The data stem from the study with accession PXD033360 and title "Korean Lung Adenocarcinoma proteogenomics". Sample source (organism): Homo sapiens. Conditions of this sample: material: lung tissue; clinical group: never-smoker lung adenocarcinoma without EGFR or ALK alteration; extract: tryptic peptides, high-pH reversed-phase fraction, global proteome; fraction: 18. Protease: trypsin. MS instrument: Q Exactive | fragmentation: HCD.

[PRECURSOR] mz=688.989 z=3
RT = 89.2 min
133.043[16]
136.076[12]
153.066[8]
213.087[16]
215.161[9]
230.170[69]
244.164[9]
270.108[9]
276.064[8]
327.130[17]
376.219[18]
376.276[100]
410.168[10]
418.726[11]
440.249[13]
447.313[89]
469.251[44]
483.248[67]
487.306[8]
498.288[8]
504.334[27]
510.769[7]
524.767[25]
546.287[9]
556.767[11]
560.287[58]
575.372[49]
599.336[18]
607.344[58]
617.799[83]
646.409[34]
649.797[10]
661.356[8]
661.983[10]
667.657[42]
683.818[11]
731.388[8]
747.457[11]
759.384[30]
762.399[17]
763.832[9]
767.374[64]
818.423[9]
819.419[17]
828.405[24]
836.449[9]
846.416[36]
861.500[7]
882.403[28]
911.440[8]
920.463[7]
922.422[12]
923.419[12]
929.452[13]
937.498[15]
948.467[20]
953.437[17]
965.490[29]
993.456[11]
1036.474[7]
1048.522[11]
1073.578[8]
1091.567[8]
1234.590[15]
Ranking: {"[+229.1629]-RETYGEM[+15.9949]ADC[+57.0215]C[+57.0215]AK[+229.1629]": 0.99}
PTMs: a TMT 6/10/11-plex tag on the N-terminus, oxidation on M7, carbamidomethylation on C10, carbamidomethylation on C11 and a TMT 6/10/11-plex tag on K13; Elemental formula: C78[13C]8H139N21[15N]2O29S3; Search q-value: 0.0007; Protein: Albumin (ALB, P02768); Position in protein: 105-117; Organism: Homo sapiens; Order taken from the database: R1-G5
Ions assigned:
133.043[16] immonium C(cam)
136.076[12] immonium Y
153.066[8] unassigned
213.087[16] unassigned
215.161[9] unassigned
230.170[69] intact tag
244.164[9] unassigned
270.108[9] unassigned
276.064[8] int(DC[+57.0215])
327.130[17] unassigned
376.219[18] unassigned
376.276[100] y1
410.168[10] unassigned
418.726[11] b5++
440.249[13] unassigned
447.313[89] y2
469.251[44] unassigned
483.248[67] b6++
487.306[8] unassigned
498.288[8] b2-NH3
504.334[27] unassigned
510.769[7] unassigned
524.767[25] unassigned
546.287[9] unassigned
556.767[11] b7++
560.287[58] unassigned
575.372[49] unassigned
599.336[18] b3-NH3
607.344[58] y3
617.799[83] unassigned
646.409[34] unassigned
649.797[10] b9++
661.356[8] unassigned
661.983[10] unassigned
667.657[42] prec-CH4SO+++
683.818[11] unassigned
731.388[8] unassigned
747.457[11] unassigned
759.384[30] unassigned
762.399[17] b4-NH3
763.832[9] unassigned
767.374[64] y4
818.423[9] unassigned
819.419[17] b5-NH3
828.405[24] unassigned
836.449[9] b5
846.416[36] unassigned
861.500[7] unassigned
882.403[28] y5
911.440[8] unassigned
920.463[7] unassigned
922.422[12] unassigned
923.419[12] unassigned
929.452[13] unassigned
937.498[15] a6
948.467[20] b6-NH3
953.437[17] y6
965.490[29] b6
993.456[11] unassigned
1036.474[7] y7-CH4SO
1048.522[11] b7-CH4SO
1073.578[8] unassigned
1091.567[8] unassigned
1234.590[15] b9-CH4SO